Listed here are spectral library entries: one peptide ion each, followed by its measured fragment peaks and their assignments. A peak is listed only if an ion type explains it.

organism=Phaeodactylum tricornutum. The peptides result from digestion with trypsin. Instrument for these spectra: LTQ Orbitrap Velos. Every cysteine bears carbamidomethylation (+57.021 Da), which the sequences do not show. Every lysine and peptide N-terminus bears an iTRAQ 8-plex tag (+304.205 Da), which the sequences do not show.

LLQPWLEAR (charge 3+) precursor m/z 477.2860
{101.0710, 12} [Imm-Q]
{159.0900, 2} [Imm-W]
{175.1190, 8} [y(1)]
{242.1490, 3} [int. LQ]
{243.1330, 2} [int. LE]
{246.1560, 15} [y(2)]
{256.1450, 6} [int. PW-CO]
{284.1400, 10} [int. PW]
{305.2100, 7} [whole tag]
{375.1970, 5} [y(3)]
{386.2120, 8} [y(6) 2+]
{390.2970, 6} [a(1)]
{418.2940, 67} [b(1)]
{488.2820, 23} [y(4)]
{503.3810, 4} [a(2)]
{531.3780, 32} [b(2)]
{657.3370, 2} [y(5)-NH3]
{659.4350, 22} [b(3)]
{674.3600, 21} [y(5)]
{754.3780, 4} [y(6)-NH3]
{771.4140, 100} [y(6)]
{882.4460, 8} [y(7)-NH3]
{899.4730, 3} [y(7)]
Conf.: 99%